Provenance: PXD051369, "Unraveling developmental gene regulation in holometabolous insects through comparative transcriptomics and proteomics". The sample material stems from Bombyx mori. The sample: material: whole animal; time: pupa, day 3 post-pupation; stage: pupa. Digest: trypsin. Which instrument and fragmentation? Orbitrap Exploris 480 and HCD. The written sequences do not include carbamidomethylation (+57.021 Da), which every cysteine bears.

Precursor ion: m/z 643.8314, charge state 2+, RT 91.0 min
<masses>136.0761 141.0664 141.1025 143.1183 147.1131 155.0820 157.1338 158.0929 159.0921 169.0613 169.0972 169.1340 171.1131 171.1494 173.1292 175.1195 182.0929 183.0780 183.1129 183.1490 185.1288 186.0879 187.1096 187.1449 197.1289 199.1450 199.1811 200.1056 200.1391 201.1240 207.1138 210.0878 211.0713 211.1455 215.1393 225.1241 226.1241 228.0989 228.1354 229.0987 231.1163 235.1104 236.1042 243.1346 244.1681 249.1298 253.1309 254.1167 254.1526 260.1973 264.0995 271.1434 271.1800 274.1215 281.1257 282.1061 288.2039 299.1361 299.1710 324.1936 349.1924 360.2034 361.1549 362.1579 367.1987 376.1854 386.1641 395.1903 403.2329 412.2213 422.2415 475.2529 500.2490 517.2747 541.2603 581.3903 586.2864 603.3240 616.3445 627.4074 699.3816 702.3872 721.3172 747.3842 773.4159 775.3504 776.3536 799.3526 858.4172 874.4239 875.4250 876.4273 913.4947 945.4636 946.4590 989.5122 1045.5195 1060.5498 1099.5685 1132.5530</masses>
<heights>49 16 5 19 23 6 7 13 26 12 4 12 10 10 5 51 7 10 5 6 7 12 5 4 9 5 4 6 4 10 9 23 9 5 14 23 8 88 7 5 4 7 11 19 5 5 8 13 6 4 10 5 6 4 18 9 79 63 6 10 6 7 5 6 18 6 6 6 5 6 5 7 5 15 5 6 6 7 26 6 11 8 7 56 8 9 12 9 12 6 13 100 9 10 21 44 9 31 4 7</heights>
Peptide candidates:
1) [Acetyl]-LSVAVNWDANR - doubtful
Neutral mass: 1285.648 Da
Ion assignments: 175.12: y1, 360.20: y3, 775.35: y6, 874.42: y7, 945.46: y8, 243.13: b2, 158.09: y1-NH3, 225.12: b2-H2O, 324.19: b3-H2O, 215.14: a2, 159.09: immonium W